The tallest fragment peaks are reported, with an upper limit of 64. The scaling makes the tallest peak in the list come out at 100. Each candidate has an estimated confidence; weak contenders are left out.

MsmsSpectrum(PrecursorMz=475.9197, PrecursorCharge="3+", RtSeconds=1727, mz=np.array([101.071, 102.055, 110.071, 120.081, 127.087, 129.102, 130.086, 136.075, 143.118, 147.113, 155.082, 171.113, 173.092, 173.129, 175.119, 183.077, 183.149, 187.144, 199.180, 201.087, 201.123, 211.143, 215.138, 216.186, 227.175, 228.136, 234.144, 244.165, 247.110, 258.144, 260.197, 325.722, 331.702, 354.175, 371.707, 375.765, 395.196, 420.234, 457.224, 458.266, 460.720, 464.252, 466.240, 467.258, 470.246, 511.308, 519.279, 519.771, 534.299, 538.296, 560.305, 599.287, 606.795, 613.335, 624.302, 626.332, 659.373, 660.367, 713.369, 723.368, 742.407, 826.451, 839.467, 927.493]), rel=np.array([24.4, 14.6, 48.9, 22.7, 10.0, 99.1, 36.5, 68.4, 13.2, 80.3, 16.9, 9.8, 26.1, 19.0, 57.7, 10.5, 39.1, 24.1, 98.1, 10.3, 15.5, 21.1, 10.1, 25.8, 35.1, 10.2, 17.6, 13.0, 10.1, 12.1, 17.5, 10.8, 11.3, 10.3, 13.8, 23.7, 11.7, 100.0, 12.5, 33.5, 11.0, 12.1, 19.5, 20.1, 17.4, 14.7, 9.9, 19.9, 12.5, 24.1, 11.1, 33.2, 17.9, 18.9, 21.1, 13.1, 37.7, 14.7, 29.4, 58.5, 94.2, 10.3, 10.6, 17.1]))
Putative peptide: (+42.01)-ASGLQTLSDAHRK
Conf.: 80%
Neutral mass: 1424.737 Da
Annotation:
- y1, 147.113
- y4, 511.308
- y5, 626.332
- y7, 826.451
- y8, 927.493
- y8^2, 464.252
- y11^2, 613.335
- b2, 201.087
- y1-H2O, 129.102
- y1-NH3, 130.086
- y9-H2O^2, 519.279
- y9-NH3^2, 519.771
- b2-H2O, 183.077
- a2, 173.092
- p-NH3^3, 470.246
- p^2, 713.369
- int(SGL), 258.144
- Imm-Q, 101.071
- Imm-H, 110.071

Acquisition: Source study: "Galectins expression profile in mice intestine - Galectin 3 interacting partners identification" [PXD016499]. Sample from Mus musculus. Conditions of this sample: strain: C57BL/6; material: jejunum enterocytes. Proteins were subjected to digestion with trypsin. MS2 fragmentation method: HCD.